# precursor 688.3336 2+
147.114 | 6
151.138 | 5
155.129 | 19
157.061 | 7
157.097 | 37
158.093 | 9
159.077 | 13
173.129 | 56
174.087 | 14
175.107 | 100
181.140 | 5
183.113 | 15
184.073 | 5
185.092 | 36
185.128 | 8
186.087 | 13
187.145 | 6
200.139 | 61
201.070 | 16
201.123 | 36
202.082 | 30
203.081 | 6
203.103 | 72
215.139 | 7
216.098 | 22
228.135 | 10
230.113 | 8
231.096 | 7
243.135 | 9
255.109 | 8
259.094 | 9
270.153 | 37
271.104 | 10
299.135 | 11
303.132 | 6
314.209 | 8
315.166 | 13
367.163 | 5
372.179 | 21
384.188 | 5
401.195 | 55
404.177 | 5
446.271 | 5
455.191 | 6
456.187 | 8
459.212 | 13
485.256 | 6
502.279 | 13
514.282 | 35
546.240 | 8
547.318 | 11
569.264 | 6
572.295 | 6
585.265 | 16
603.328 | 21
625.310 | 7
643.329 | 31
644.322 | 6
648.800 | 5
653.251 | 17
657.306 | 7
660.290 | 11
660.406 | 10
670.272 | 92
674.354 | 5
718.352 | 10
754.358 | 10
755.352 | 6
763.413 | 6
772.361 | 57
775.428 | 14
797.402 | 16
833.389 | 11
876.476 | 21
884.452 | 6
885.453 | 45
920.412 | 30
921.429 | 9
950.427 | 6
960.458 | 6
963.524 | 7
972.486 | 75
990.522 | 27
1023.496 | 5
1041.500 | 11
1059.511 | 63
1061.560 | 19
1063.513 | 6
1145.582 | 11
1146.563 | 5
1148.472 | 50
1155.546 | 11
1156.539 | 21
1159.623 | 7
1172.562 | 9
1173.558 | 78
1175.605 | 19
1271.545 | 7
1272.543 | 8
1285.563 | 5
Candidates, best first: {"TTNSSLEEIMDK[Label:13C(6)15N(2)]": "99%"}
Modifications: a heavy SILAC label on K12
Molecular formula: C49[13C]6H94N12[15N]2O24S
Theoretical neutral mass: 1374.6428 Da
Precursor error: +7.1 ppm
Share of listed intensity explained: 55%
Bond coverage: 10 of 11
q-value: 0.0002
From protein: Intermembrane lipid transfer protein VPS13C (VPS13C, Q709C8)
Protein's organism: Homo sapiens
Residues whose order the peaks leave open: none
Explained peaks:
ion	m/z
y1	155.129
y2	270.153
y3	401.195
y4	514.282
y5	643.329
y6	772.361
y7	885.453
y8	972.486
y9	1059.511
y10	1173.558
b2	203.103
b4	404.177
y5-H2O	625.310
y6-H2O	754.358
y6-NH3	755.352
y9-H2O	1041.500
y10-H2O	1155.546
y10-NH3	1156.539
b2-H2O	185.092
b3-H2O	299.135
a2	175.107
int(SL-CO)	173.129
int(NS-CO)	174.087
int(SL-H2O)	183.113
int(NS-H2O)	184.073
int(SL)	201.123
int(NS)	202.082
int(LE-CO)	215.139
int(TN)	216.098
int(EE-CO)	231.096
int(LE)	243.135
int(EE)	259.094
int(TNS)	303.132
int(LEE)	372.179
int(SLEE)	459.212

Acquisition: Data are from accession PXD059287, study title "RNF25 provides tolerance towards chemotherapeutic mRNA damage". Organism of origin: Homo sapiens. The sample: strain: HAP1; material: cells; dose: 5 µM; time: 4 hours; extract: diGly (ubiquitin remnant) peptide enrichment. The digesting enzyme was trypsin. Acquisition: HCD on Q Exactive Plus.